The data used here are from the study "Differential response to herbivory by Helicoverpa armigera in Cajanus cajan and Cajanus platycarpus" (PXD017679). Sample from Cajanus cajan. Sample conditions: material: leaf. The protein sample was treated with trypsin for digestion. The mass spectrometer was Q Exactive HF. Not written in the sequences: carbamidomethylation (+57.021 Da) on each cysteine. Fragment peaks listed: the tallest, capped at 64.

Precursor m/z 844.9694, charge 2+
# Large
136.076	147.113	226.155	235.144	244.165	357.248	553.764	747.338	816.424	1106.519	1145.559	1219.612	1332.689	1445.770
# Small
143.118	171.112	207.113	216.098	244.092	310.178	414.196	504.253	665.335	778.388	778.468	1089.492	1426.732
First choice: AVQDLNHNVDIILPK
Estimated confidence: 99%
Modifications: none
Formula: C75H125N21O23
Calculated monoisotopic mass: 1687.9257 Da
Matched intensity: 73%
Bonds covered: 8 of 14
Organism: Cajanus cajan
Precursor neutral mass: 1687.924 Da
What each peak is: 143.118 [a2]; 147.113 [y1]; 171.112 [b2]; 216.098 [internal QD-CO]; 226.155 [y2-H2O]; 244.092 [internal QD]; 244.165 [y2]; 357.248 [y3]; 414.196 [b4]; 553.764 [b10^2]; 778.388 [b7]; 1089.492 [b10-NH3]; 1106.519 [b10]; 1219.612 [b11]; 1332.689 [b12]; 1445.770 [b13]